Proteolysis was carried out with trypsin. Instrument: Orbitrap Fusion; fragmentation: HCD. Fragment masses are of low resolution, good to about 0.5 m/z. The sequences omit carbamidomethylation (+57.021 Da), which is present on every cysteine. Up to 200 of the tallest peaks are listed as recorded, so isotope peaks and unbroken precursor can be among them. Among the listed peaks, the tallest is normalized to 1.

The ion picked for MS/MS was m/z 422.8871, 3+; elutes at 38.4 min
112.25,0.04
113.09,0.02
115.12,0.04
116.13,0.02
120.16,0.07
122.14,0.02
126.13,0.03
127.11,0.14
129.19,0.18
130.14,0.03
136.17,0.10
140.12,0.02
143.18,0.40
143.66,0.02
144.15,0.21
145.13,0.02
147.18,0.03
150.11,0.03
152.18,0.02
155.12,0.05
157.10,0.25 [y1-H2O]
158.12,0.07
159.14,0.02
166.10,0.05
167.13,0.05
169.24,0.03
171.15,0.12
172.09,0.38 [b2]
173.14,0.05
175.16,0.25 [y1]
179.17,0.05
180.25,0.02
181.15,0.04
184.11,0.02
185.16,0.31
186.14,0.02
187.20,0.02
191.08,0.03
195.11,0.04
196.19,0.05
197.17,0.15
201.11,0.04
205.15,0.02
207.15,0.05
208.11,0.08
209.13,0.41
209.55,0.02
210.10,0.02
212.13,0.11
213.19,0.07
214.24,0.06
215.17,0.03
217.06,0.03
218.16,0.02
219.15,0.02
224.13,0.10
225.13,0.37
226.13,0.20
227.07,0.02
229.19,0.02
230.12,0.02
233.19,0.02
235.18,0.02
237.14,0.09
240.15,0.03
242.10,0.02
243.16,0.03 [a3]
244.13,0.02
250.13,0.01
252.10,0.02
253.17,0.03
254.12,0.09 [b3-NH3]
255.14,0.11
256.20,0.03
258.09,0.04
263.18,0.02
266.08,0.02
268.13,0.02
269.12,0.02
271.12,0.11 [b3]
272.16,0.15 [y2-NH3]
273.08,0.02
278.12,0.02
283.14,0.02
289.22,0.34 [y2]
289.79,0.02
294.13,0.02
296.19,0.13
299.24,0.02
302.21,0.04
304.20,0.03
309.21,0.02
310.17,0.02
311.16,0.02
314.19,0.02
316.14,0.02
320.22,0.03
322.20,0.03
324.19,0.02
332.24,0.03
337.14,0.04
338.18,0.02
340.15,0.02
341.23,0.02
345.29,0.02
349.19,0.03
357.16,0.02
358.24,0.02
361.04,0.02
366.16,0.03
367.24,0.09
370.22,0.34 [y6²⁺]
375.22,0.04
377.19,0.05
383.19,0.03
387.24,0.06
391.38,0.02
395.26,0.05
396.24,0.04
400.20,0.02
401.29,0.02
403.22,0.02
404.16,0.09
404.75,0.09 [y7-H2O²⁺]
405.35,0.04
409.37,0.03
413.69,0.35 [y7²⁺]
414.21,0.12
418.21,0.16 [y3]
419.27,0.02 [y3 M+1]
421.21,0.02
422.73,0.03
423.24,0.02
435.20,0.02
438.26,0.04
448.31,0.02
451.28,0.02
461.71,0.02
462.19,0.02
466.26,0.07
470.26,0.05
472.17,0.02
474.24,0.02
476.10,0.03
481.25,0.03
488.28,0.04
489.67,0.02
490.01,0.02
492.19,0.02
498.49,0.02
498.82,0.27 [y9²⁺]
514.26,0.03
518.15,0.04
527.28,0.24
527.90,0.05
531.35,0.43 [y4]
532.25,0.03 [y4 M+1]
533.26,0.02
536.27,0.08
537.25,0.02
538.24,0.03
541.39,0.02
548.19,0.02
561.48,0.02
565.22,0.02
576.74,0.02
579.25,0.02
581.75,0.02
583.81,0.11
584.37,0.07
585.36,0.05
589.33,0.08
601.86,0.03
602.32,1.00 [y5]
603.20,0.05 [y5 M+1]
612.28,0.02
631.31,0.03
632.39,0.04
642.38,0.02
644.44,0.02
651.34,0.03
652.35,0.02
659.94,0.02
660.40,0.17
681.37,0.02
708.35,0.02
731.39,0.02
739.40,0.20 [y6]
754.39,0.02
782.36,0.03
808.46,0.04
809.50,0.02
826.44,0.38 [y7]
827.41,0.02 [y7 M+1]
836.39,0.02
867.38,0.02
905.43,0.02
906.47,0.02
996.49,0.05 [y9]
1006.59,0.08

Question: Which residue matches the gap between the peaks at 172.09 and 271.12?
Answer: The distance between the peaks is 99.03, which fits the residue mass of valine (V), 99.07.

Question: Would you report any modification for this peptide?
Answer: No, none.

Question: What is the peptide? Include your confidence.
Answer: NGVGISHALENR
Chance of being right: 0.99
Alternatives: -

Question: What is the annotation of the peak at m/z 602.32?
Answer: The annotation at m/z 602.32 is y5, which stands for the last 5 residues (ALENR), charge 1+.